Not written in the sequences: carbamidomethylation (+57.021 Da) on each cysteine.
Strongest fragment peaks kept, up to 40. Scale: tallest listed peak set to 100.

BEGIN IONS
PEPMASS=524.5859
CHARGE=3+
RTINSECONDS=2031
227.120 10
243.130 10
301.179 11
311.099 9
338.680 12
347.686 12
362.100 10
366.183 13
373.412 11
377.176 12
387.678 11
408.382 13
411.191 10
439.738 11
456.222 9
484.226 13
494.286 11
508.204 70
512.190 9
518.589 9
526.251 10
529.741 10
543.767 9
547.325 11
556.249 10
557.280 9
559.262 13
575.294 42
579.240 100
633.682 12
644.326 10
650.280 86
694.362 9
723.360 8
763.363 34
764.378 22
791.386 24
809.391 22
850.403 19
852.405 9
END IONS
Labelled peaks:
y4 508.204
y5 +A 579.240
y6 +A 650.280
y7 +L 763.363
y8 +S 850.403
b6 575.294
b8 +FS 809.391
y10-17^2 526.251
b6-18 557.280
b8-18 791.386
p-18^3 518.589
int(MDD) 362.100
Best candidate: FKGGNAFSLAAMDDK
Confidence: probable, 90%
Mods: none
Monoisotopic mass: 1570.7450 Da
Precursor error: -5.8 ppm
Intensity explained: 58%
Bonds covered: 6 of 14
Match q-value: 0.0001
Protein: Autotransporter protein (CCNA_00290, A0A0H3C5K7)
Location: 1027-1041
Species: Caulobacter vibrioides
Observed mass: 1570.736 Da

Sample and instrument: Material from Caulobacter vibrioides NA1000 was analysed. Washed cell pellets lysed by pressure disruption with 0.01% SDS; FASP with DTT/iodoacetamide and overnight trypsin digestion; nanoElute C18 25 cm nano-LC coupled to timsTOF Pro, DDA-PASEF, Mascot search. Sample details: strain: NA1000; material: whole cells. Digestion enzyme: trypsin. Instrument | timsTOF Pro.